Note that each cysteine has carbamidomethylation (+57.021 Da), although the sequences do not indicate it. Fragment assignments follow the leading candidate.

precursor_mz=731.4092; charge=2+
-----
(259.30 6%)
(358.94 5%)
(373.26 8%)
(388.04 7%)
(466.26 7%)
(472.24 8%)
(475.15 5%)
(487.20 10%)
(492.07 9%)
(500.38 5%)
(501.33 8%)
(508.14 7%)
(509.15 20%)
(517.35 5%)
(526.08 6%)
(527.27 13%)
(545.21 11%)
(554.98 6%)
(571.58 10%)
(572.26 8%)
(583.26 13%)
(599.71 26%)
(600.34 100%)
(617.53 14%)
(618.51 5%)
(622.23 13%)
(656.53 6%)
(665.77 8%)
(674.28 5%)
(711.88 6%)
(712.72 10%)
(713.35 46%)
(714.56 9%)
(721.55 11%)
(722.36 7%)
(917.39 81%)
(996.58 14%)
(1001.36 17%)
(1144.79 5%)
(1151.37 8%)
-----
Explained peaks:
m/z 475.15: y4
m/z 622.23: y5
m/z 721.55: y6
m/z 917.39: y8
m/z 545.21: b6
m/z 665.77: y13-18^2+
m/z 527.27: b6-18
m/z 517.35: a6
m/z 713.35: a8
Likeliest peptide: ISSGSIPVVFDVNK
Confidence in the match: probable
Mods: none
Calculated mass: 1460.7875 Da
Precursor error: +11.2 ppm
Backbone bonds with an ion: 4 of 13
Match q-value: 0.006
Organism: Acetobacterium wieringae
Neutral mass: 1460.804 Da
Stretches of unproven order: I1-I6, P7-V8, D11-K14

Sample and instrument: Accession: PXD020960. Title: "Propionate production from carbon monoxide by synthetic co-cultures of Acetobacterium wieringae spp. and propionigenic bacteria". Species listed for the study: Acetobacterium wieringae and Anaerotignum neopropionicum DSM 3847. The sample: strain: Acetobacterium wieringae strain JM + Anaerotignum neopropionicum DSM 3847; material: cell pellet; treatment: carbon monoxide with 20 mM acetate; medium: basal medium with 1 mM formate, 0.1 g/L yeast extract, 20 mM acetate, CO/N2/CO2 (50:30:20) headspace; time: day 15; extract: SDS lysate, in-gel trypsin digest; fraction: gel slice 2. Proteins were proteolysed with trypsin. Instrument: LTQ Orbitrap; fragmentation: CID. Fragment masses are of low resolution, good to about 0.5 m/z.